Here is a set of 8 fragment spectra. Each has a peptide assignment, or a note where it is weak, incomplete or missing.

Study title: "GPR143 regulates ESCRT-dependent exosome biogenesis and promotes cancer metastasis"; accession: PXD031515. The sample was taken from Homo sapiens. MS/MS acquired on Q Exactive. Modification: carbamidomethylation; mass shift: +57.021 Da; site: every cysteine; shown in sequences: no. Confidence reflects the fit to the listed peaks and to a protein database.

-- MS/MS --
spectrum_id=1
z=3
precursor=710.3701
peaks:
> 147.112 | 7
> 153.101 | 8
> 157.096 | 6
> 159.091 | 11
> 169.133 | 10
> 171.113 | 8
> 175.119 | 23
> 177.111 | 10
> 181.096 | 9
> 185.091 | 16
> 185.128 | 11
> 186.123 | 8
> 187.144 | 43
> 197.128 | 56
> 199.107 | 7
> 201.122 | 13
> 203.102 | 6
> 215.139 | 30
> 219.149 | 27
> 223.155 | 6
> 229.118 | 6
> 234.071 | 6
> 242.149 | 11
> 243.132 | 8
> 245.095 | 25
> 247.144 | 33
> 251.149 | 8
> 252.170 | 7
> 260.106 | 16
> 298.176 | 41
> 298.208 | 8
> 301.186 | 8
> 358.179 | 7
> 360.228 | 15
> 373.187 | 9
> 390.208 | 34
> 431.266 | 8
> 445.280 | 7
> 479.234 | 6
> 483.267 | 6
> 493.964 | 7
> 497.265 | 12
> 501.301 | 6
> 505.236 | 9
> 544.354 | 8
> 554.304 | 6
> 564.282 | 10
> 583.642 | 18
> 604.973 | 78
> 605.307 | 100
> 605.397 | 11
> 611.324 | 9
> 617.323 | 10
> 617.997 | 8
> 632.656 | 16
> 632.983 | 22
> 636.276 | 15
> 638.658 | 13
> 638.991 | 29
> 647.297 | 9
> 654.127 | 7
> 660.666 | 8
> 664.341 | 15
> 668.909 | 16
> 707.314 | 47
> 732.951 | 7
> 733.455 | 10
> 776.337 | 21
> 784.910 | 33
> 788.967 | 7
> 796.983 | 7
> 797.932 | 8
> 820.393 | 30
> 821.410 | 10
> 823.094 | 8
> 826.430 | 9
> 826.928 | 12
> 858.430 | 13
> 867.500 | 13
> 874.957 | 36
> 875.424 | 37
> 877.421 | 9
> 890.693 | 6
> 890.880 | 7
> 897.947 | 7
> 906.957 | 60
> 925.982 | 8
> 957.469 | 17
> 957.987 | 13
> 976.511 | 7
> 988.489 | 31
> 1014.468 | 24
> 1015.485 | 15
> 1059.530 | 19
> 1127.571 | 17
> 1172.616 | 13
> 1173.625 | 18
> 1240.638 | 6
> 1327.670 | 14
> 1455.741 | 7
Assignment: LTTPM(+15.99)LQSLLGHLAMDSQR as its M+1 isotope (secure)
Molecular formula: C90H154N26O29S2
Share of listed intensity explained: 53%
Bond coverage: 16 of 18
Fragment annotation:
605.307: y16^3 isotope
604.973: y16^3
906.957: y16^2
197.128: b2-H2O
707.314: y6
187.144: a2
298.176: b3-H2O
874.957: y16-CH4SO^2
390.208: y3
784.910: y14^2
215.139: b2
820.393: y7
638.991: y17^3 isotope
1014.468: y9
175.119: y1
957.469: y8
1127.571: y10
664.341: y12^2
636.276: y5
1015.485: y9 isotope
1327.670: y12
638.658: y17^3
858.430: y15^2
826.928: y15-CH4SO^2 isotope
564.282: y10^2
821.410: y7 isotope
826.430: y15-CH4SO^2
505.236: y4
373.187: y3-NH3
358.179: int(PM(+15.99)L)
1455.741: y13
897.947: y16-H2O^2
1240.638: y11
479.234: y8^2

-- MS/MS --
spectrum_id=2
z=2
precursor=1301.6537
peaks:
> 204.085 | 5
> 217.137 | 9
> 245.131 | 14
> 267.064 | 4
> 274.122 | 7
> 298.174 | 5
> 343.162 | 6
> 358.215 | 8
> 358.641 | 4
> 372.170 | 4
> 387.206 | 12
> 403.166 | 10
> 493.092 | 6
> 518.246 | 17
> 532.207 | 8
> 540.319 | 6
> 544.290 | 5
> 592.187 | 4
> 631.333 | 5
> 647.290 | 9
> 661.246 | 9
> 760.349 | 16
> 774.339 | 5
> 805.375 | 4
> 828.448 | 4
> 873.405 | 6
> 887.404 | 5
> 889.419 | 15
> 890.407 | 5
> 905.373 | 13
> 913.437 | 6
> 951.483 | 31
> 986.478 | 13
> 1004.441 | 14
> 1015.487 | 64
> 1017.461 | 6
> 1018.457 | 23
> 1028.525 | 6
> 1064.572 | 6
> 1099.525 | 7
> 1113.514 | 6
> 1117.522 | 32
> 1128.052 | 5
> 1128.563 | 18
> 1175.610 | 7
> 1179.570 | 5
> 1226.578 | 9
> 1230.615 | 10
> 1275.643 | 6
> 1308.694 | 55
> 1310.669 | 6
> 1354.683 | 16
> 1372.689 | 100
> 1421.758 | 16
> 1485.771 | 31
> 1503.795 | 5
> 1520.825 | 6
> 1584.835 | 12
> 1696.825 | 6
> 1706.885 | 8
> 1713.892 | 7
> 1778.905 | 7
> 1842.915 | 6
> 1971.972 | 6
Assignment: MIICLEEEVLPFIPSASEHM(+15.99)LK (secure)
Molecular formula: C116H188N26O35S3
Share of listed intensity explained: 77%
Bond coverage: 13 of 21
Fragment annotation:
1372.689: y12
1015.487: y9
1308.694: y12-CH4SO
1117.522: b9
951.483: y9-CH4SO
1485.771: y13
1018.457: b8
1128.563: y10
518.246: b4
1354.683: y12-H2O
1421.758: y13-CH4SO
889.419: b7
245.131: b2
986.478: y17^2
387.206: int(IIC)
1584.835: y14
403.166: int(CLE)
1230.615: b10
217.137: a2
358.215: b3
532.207: int(CLEE)
274.122: int(IC)
1713.892: y15
1099.525: b9-H2O
1842.915: b16
1520.825: y14-CH4SO
1275.643: y11
1696.825: y15-NH3
343.162: int(PSAS)
1971.972: y17
913.437: y16-NH3^2
1064.572: y10-CH4SO
1179.570: y20^2
298.174: int(IPS)
544.290: y4
631.333: b5
372.170: int(LEE)

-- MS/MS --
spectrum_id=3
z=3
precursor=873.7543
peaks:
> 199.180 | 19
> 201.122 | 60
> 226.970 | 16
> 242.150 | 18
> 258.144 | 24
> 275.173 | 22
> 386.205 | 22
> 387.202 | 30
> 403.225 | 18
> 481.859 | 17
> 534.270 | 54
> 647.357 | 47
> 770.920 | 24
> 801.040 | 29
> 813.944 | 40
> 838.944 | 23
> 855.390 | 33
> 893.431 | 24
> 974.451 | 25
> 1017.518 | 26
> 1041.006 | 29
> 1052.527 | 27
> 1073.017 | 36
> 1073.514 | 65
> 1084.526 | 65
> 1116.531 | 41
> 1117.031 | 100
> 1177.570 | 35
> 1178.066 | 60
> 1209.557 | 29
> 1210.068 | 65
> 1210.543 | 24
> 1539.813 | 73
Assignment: unidentified

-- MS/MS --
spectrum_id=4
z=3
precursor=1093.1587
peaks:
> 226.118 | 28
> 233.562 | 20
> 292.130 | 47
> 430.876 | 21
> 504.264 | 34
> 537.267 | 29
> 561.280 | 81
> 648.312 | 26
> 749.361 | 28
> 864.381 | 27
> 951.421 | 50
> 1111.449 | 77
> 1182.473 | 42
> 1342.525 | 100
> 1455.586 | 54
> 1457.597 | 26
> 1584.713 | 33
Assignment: unassigned

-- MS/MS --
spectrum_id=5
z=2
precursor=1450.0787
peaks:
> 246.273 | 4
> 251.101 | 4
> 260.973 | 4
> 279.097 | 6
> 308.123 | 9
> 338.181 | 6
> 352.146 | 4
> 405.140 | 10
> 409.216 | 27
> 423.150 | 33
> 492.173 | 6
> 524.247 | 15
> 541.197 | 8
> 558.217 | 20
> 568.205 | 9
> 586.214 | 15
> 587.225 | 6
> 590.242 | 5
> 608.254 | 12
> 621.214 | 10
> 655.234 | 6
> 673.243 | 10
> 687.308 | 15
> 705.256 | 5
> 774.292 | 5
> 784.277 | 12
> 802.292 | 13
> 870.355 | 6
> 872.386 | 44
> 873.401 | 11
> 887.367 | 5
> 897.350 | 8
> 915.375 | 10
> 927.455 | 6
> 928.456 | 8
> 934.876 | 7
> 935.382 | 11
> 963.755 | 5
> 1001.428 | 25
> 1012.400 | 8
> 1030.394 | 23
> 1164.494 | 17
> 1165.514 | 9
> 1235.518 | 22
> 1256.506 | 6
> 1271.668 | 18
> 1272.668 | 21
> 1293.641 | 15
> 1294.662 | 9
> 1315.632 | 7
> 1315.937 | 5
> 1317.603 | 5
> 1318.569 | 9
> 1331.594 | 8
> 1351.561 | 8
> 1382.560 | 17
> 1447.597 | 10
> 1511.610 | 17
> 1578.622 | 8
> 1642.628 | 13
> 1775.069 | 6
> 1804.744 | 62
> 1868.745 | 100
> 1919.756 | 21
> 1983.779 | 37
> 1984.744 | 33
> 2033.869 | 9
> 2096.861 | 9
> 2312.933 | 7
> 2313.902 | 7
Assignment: SGYDYSELDPEMEM(+15.99)AYEGQYDAYR as its M+1 isotope (secure)
Molecular formula: C125H172N28O48S2
Share of listed intensity explained: 76%
Bond coverage: 18 of 23
Fragment annotation:
1868.745: y15
1804.744: y15-CH4SO
872.386: y7
1983.779: y16
423.150: b4
409.216: y3
1001.428: y8
1030.394: b9
1235.518: y10
1919.756: y16-CH4SO
558.217: a5
1511.610: y12
1164.494: y9
1382.560: y11
586.214: b5
687.308: y5
524.247: y4
1642.628: y13
802.292: b7
784.277: b7-H2O
873.401: y7 isotope
935.382: y15^2 isotope
673.243: b6
1447.597: y12-CH4SO
405.140: b4-H2O
915.375: b8
2096.861: y17
1318.569: y11-CH4SO
1165.514: y9 isotope
568.205: b5-H2O
308.123: b3
897.350: b8-H2O
1012.400: b9-H2O
934.876: y15^2
2312.933: y19
2313.902: y19 isotope
338.181: y2
279.097: int(YD)
655.234: b6-H2O
587.225: b5 isotope
1256.506: b11
774.292: a7
887.367: a8
705.256: int(PEMEM(+15.99)A)
251.101: int(YS)

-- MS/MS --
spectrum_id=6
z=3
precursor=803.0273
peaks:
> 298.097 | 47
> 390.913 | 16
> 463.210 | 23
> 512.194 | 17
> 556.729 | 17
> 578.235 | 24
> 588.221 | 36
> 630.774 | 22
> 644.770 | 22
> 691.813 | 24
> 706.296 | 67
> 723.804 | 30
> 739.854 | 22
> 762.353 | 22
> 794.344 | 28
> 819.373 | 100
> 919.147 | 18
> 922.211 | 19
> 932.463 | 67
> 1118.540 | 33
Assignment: HCDVSGM(+15.99)KEDLWILQDQCR as its M+1 isotope (secure)
Molecular formula: C99H156N30O34S3
Share of listed intensity explained: 71%
Bond coverage: 9 of 18
Fragment annotation:
819.373: y6
706.296: y5
932.463: y7
298.097: b2
588.221: b10^2
1118.540: y8
794.344: b13^2
578.235: y4
463.210: y3
644.770: b11^2
512.194: b4

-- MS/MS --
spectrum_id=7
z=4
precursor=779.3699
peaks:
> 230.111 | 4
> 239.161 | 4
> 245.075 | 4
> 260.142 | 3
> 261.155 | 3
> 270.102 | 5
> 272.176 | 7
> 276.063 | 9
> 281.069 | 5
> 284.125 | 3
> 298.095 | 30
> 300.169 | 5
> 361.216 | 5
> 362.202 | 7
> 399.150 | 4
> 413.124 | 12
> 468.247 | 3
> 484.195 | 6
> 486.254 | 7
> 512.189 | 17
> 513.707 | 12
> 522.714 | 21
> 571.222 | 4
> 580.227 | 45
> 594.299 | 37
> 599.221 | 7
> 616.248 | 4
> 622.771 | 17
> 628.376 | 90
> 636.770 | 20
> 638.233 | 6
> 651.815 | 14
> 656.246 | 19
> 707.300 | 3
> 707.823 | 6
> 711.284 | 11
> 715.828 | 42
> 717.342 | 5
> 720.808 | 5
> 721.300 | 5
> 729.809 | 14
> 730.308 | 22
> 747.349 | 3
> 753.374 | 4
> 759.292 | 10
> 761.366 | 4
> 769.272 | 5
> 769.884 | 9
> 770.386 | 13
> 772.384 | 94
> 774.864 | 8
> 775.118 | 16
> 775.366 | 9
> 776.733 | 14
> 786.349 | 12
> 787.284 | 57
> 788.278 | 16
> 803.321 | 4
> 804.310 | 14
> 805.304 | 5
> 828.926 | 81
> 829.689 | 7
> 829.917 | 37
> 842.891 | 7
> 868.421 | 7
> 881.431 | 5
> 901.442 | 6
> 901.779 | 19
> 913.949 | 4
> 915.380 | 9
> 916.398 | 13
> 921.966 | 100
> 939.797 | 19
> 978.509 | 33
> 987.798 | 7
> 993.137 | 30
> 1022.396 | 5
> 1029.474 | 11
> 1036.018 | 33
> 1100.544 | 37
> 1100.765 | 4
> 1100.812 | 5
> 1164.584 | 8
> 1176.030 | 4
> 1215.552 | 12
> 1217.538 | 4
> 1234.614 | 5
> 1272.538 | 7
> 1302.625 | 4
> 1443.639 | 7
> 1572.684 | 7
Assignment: HCDVSGMKEDLWILQDQCRDPAVSVR (secure)
Molecular formula: C130H208N40O43S3
Share of listed intensity explained: 77%
Bond coverage: 18 of 25
Fragment annotation:
921.966: y15^2
772.384: y13^2
628.376: y6
828.926: y14^2
787.284: b7
580.227: b10^2
594.299: y10^2
1100.544: y18^2
978.509: y16^2
1036.018: y17^2
298.095: b2
993.137: y25^3
730.308: b12^2 isotope
522.714: b9^2
636.770: b11^2
656.246: b6
939.797: y24^3
512.189: b4
788.278: b7 isotope
775.118: parent-NH3^4
651.815: y11^2
729.809: b12^2
776.733: y19^3
513.707: b9-H2O^2
413.124: b3
786.349: b13^2
759.292: a7
775.366: parent-NH3^4 isotope
915.380: b8
276.063: int(CD)
1164.584: y19^2
774.864: parent-H2O^4
272.176: int(LW-CO)
599.221: b5
486.254: int(KEDL)
1272.538: b11
829.689: b20^3
868.421: y22^3
842.891: b14^2
901.442: y23^3
484.195: a4
638.233: b6-H2O
270.102: a2
300.169: int(LW)
361.216: y3
769.272: b7-H2O
720.808: b12-H2O^2
721.300: b12-NH3^2
1302.625: y11
571.222: b10-H2O^2
245.075: int(ED)
260.142: int(MK)
284.125: int(DPA)

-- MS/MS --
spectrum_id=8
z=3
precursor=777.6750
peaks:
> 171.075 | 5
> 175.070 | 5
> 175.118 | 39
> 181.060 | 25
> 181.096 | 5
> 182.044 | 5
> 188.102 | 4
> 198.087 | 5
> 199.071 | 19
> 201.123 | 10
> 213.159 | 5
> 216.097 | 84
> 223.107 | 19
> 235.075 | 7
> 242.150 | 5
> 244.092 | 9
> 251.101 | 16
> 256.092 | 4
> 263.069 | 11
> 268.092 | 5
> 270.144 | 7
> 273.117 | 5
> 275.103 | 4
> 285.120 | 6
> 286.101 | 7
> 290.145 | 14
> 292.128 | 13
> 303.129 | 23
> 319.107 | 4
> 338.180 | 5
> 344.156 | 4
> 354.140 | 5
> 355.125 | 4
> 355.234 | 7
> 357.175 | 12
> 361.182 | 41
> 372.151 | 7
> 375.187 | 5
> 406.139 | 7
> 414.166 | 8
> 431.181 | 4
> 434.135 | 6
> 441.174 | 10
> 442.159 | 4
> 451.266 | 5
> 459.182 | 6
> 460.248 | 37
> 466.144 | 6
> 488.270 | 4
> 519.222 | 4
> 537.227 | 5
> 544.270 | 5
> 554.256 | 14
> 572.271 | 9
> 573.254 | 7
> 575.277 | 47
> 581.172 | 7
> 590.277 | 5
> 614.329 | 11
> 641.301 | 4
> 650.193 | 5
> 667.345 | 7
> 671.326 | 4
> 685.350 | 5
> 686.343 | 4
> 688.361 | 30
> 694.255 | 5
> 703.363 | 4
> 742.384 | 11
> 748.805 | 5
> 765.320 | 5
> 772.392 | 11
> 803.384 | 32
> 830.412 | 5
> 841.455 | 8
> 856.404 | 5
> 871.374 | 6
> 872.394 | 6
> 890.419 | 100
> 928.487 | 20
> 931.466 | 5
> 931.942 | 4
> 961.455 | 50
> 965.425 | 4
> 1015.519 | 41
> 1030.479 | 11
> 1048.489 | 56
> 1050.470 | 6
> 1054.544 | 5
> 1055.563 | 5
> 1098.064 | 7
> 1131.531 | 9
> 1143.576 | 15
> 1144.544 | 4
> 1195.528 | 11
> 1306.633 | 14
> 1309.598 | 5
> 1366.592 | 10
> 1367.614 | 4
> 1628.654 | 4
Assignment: SQSSSLLDM(+15.99)GNM(+15.99)SASDLDVADR (secure)
Molecular formula: C90H151N27O41S2
Share of listed intensity explained: 65%
Bond coverage: 16 of 21
Fragment annotation:
890.419: y8
216.097: b2
1048.489: y10
961.455: y9
575.277: y5
361.182: y3
175.118: y1
460.248: y4
803.384: y7
688.361: y6
303.129: b3
199.071: b2-NH3
290.145: y2
263.069: int(DM(+15.99))
1195.528: y11
1030.479: y10-H2O
1366.592: y13
201.123: int(SL)
572.271: b6-H2O
1131.531: y11-CH4SO
286.101: b3-NH3
235.075: int(M(+15.99)S)
372.151: b4-H2O
573.254: b6-NH3
406.139: int(GNM(+15.99)S)
434.135: int(DM(+15.99)GN)
871.374: y16^2
466.144: int(M(+15.99)GNM(+15.99))
459.182: b5-H2O
285.120: b3-H2O
375.187: int(SSSL)
198.087: b2-H2O
685.350: b7-H2O
590.277: b6
181.096: y3^2
273.117: y2-NH3
175.070: int(SS)
748.805: y14-NH3^2
1628.654: y15
188.102: a2
965.425: b9
431.181: int(SDLD)
1367.614: y13 isotope
703.363: b7
319.107: int(M(+15.99)GN)
344.156: y3-NH3
686.343: b7-NH3
671.326: y6-NH3